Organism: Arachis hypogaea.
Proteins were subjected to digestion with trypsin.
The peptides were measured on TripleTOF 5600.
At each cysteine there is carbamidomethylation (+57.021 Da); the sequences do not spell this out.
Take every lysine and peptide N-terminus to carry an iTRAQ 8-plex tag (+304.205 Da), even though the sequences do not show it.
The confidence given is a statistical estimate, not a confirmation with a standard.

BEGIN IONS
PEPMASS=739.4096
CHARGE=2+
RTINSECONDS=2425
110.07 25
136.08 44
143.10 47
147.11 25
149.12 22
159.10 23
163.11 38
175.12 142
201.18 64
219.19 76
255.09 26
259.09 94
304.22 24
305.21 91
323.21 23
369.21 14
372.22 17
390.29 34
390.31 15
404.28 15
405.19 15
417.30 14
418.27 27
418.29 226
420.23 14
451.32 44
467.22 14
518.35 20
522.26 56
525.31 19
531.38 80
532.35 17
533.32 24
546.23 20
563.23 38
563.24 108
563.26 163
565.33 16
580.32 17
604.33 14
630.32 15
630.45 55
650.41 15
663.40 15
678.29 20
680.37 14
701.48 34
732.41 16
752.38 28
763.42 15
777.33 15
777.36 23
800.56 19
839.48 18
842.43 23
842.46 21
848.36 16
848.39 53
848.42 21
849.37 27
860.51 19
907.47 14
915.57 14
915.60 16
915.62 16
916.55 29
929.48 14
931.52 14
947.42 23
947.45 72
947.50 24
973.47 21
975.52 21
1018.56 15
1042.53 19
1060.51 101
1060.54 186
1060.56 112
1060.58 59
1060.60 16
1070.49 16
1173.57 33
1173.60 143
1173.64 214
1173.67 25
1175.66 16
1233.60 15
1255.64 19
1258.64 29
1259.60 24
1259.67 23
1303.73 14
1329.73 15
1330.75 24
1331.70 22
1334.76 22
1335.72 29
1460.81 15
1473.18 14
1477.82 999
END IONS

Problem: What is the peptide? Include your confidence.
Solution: IIVAVDSWDR
P(correct): 99%
Not ruled out: nothing close

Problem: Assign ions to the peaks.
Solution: 175.12 -> y1; 563.26 -> y4; 678.29 -> y5; 777.36 -> y6; 848.39 -> y7; 947.45 -> y8; 1060.54 -> y9; 418.29 -> b1; 531.38 -> b2; 630.45 -> b3; 701.48 -> b4; 800.56 -> b5; 915.60 -> b6; 1303.73 -> b9; 546.23 -> y4-NH3; 1042.53 -> y9-H2O; 522.26 -> y9-NH3²⁺; 305.21 -> cleaved tag

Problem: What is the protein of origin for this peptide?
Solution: Uncharacterized protein (Ahy_A01g003836, A0A445EU15), residues 400 to 409 (not unique: other genes encoding it, 1).

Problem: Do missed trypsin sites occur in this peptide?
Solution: No missed sites.

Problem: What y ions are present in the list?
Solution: y1, y4, y5, y6, y7, y8 and y9.

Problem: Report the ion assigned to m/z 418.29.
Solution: The peak at m/z 418.29 belongs to b1, i.e. the first residue (I), charge 1+.